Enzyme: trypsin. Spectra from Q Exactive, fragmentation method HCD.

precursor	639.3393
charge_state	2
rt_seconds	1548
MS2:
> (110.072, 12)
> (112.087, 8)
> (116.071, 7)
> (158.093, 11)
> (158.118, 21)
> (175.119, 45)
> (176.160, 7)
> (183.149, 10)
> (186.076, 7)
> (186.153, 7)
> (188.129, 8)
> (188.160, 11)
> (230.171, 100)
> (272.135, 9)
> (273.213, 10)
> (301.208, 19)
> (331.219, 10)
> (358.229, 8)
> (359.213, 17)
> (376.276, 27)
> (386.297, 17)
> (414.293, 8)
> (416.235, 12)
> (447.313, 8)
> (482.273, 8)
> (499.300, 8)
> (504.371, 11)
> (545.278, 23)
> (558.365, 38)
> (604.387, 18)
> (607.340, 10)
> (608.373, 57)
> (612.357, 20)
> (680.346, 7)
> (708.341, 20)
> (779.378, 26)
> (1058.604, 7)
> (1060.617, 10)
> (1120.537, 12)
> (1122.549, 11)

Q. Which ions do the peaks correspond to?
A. 175.12 -> y1 +R, 499.30 -> y4 +PIN, 416.24 -> b2 +(+229.16)-GE, 545.28 -> b3 +E, 708.34 -> b4 +Y, 779.38 -> b5 +A, 158.09 -> y1-NH3, 272.14 -> y2-NH3, 482.27 -> y4-NH3, 680.35 -> a4, 112.09 -> Imm-R-NH3, 230.17 -> intact tag

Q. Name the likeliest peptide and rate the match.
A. (+229.16)-GEEYAPINR
Conf.: secure
Other possibilities: n/a

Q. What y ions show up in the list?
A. y1 and y4.

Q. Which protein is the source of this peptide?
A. Alpha-L-iduronidase (Idua, P48441), residues 579 to 587.

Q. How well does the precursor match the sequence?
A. The computed m/z is 639.3380; the error is therefore +2.0 ppm.

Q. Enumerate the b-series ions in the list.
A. b2, b3, b4 and b5.